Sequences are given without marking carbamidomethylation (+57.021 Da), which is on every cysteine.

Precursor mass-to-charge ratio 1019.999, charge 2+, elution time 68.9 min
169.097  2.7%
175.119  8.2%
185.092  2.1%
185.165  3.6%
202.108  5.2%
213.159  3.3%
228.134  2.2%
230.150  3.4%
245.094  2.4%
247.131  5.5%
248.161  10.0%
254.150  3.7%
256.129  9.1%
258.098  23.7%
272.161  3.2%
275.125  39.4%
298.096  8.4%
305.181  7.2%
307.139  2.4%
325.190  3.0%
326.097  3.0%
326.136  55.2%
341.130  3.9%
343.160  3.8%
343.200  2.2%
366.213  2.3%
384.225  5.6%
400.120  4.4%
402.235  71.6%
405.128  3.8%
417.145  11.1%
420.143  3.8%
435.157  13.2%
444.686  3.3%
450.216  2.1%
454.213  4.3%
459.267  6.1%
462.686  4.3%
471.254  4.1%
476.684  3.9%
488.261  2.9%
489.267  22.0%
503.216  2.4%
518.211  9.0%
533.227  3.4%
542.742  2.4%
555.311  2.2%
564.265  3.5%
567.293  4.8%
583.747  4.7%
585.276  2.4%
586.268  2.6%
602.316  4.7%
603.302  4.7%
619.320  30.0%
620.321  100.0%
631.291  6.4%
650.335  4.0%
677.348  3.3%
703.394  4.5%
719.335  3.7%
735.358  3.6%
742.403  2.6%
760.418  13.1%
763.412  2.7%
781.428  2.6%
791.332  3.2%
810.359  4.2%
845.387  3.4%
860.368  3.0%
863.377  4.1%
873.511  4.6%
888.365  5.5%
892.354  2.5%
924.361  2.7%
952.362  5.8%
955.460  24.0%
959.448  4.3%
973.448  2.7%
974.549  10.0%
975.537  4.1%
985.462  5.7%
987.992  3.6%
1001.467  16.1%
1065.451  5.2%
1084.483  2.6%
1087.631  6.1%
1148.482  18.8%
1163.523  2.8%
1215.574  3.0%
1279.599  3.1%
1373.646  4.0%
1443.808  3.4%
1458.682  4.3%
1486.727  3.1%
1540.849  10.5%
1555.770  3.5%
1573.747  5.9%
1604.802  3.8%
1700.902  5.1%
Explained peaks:
y2: 248.161
y3: 305.181
y4: 402.235
y5: 489.267
y7: 703.394
y8: 760.418
y9: 873.511
y10: 974.549
y11: 1087.631
b2: 275.125
b3: 435.157
b7: 952.362
b8: 1065.451
b9++: 583.747
b10: 1279.599
b12++: 719.335
y2-H2O: 230.150
y4-H2O: 384.225
y5-H2O: 471.254
y8-H2O: 742.403
y15-CH4SO: 1540.849
b3-H2O: 417.145
b7-CH4SO: 888.365
b9-H2O: 1148.482
b10-CH4SO: 1215.574
b10-H2O++: 631.291
b12-CH4SO: 1373.646
b13-CH4SO: 1486.727
a2: 247.131
a7: 924.361
p-CH4SO++: 987.992
internal TLG-H2O: 254.150
internal PGT: 256.129
internal TLG: 272.161
internal SPGT: 343.160
internal CPM[+15.9949]: 405.128
internal PM[+15.9949]CL: 518.211
Best hit: HHCPM[+15.9949]CLITLGTLSPGTK [99%]
Mods: oxidation on M5
Molecular formula: C86H143N25O26S3
Explained intensity: 43%
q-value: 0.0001
Neutral mass: 2037.983 Da

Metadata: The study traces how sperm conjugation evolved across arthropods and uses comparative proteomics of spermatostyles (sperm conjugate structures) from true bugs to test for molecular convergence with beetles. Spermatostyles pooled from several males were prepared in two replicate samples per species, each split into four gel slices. Sample conditions: organism: Cuerna striata; material: spermatostyles (pooled from several males); extract: SDS-PAGE gel slice, in-gel tryptic digest; fraction: gel slice 3. enzyme=trypsin. Spectrometer: Orbitrap Fusion Lumos.